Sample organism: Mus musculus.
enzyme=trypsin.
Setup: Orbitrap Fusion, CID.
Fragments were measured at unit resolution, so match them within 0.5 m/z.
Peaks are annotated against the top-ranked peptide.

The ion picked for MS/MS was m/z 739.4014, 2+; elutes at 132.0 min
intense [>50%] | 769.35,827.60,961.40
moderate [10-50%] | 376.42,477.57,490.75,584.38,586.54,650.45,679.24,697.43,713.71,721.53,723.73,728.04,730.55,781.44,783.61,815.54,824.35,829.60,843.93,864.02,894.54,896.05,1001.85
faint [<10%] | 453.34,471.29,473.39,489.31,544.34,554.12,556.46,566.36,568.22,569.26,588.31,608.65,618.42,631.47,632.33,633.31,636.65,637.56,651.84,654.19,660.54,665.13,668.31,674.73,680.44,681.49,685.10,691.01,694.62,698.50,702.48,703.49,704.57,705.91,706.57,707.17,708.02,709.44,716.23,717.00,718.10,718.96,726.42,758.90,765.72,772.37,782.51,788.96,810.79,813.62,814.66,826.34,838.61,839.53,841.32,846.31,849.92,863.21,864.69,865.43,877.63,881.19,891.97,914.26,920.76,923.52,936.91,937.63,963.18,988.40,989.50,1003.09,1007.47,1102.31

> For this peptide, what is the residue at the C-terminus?
Lysine (K).

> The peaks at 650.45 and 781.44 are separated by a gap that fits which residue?
The two peaks differ by 130.99; this matches methionine (M), residue mass 131.04.

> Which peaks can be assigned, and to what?
376.42 is y1, 650.45 is y3, 781.44 is y4, 894.54 is y5, 1007.47 is y6, 471.29 is b4, 584.38 is b5, 697.43 is b6, 473.39 is y2-NH3, 453.34 is b4-H2O, 566.36 is b5-H2O, 730.55 is parent-H2O^2, 698.50 is b6 13C, 782.51 is y4 13C

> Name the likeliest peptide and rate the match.
ELEVLLMC[+57.0215]NK[+229.1629]
Match probability: 0.99